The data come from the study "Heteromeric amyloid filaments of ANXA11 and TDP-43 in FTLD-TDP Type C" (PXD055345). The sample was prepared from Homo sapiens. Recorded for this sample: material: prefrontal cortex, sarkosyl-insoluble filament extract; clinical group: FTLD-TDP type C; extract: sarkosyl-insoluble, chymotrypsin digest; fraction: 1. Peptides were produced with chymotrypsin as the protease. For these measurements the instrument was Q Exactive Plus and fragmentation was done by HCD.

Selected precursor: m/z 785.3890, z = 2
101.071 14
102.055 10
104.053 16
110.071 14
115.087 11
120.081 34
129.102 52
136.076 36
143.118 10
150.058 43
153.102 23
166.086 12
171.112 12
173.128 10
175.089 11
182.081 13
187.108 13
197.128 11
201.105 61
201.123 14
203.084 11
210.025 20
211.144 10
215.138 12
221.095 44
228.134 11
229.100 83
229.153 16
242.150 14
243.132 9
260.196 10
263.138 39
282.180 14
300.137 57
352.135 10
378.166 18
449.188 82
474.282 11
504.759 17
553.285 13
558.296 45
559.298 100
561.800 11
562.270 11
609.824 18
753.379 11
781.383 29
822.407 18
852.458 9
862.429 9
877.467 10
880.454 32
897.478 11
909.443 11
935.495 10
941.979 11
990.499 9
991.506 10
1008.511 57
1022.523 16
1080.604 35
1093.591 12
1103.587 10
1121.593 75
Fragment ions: 150.058 [y1+]; 221.095 [y2+]; 352.135 [y3+]; 449.188 [y4+]; 562.270 [y5+]; 187.108 [b2+]; 781.383 [b7+]; 880.454 [b8+]; 1008.511 [b9+]; 504.759 [b9++]; 1121.593 [b10+]; 609.824 [b11++]; 203.084 [y2-H2O+]; 282.180 [b3-H2O+]; 990.499 [b9-H2O+]; 1103.587 [b10-H2O+]; 852.458 [a8+]; 1093.591 [a10+]; 300.137 [int(PMA)]; 101.071 [imm. Q]; 104.053 [imm. M]; 110.071 [imm. H]; 991.506 [b9-H2O+ 13C]
Hits: {"VSLTDQHVQLPMAM": "99%"}
Calculated mass: 1568.7691 Da; Mass error: -3.6 ppm; Share of listed intensity explained: 41%; Backbone bonds with an ion: 8 of 13; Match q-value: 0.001; Protein: 3-ketoacyl-CoA thiolase, mitochondrial (ACAA2, P42765); Position in protein: 150-163; Organism: Homo sapiens; Peptide ends: one end was not made by the enzyme; Order taken from the database: V1-S2, L3-H7